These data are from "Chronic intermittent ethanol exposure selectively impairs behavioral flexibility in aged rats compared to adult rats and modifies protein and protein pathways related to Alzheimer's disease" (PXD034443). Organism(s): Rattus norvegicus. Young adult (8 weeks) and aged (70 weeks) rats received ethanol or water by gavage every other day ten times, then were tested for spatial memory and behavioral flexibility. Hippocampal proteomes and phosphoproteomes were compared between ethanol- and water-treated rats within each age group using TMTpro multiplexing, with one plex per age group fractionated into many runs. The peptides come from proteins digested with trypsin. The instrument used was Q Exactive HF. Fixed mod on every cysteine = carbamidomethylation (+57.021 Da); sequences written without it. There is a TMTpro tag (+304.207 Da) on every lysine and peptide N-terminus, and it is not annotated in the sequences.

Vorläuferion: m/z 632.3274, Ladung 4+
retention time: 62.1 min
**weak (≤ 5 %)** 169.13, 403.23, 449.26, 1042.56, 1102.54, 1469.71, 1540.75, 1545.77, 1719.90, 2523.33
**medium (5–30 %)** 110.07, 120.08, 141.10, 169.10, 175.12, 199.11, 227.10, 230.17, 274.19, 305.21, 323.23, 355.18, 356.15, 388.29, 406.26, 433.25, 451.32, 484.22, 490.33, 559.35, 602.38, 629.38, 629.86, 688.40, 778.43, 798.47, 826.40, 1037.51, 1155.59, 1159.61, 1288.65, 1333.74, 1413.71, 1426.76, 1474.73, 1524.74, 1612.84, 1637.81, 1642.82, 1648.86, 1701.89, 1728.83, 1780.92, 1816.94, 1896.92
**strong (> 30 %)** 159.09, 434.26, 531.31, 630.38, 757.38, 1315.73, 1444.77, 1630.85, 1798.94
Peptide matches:
1) EPVPAWEGKS[Phospho]PEQEVR [99%]
PTMs: phosphorylation on S10; Chemical formula: C97[13C]14H175N24[15N]4O36P; Calculated monoisotopic mass: 2525.2812 Da; Measured neutral mass: 2525.280 Da
Ion assignments:
ion	m/z
internal PA-CO	141.10
imm W	159.09
internal PA	169.10
y1	175.12
internal PE-CO	199.11
internal PE	227.10
y2	274.19
whole tag	305.21
internal PAW	355.18
y3	403.23
a1	406.26
b1	434.26
internal PAWE	484.22
internal GK	490.33
b2	531.31
a3	602.38
y8-H3PO4²⁺	629.86
b3	630.38
y6	757.38
b5	798.47
y7-H3PO4	826.40
y9-H3PO4	1315.73
y9	1413.71
y10-H3PO4	1444.77
y10-H2O	1524.74
y11-H3PO4	1630.85
y12-H3PO4	1701.89
y11	1728.83
y13-H3PO4	1798.94
y13	1896.92